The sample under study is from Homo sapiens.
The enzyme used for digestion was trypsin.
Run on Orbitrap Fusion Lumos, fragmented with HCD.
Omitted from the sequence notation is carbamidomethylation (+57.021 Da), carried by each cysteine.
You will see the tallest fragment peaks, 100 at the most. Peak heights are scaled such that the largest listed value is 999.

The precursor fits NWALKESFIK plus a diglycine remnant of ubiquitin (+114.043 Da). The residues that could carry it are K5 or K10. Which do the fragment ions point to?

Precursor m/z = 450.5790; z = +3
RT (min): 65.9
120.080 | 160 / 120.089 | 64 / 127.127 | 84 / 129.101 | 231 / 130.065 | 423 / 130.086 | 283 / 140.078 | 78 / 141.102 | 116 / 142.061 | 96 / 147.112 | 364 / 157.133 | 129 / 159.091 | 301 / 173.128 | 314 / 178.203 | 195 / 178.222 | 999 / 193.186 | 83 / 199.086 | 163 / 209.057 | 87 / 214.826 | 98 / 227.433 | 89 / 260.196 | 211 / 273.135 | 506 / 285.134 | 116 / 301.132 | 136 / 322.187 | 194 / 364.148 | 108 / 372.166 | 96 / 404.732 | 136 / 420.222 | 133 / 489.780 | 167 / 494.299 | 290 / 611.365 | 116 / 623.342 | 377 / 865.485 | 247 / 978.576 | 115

With the modification on K5 there is a fit to y1 at 147.112, y4 at 494.299 and y5 at 623.342; with it on K10 there is not. The site is K5: NWALK[GG]ESFIK.

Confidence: 0.99
Explained peaks: [(147.112, "y1"), (260.196, "y2"), (494.299, "y4"), (623.342, "y5"), (865.485, "y6"), (978.576, "y7"), (489.780, "y7^2"), (301.132, "b2"), (372.166, "b3"), (129.101, "y1-18"), (130.086, "y1-17"), (273.135, "a2"), (364.148, "internal ESF"), (120.080, "Imm-F"), (159.091, "Imm-W")]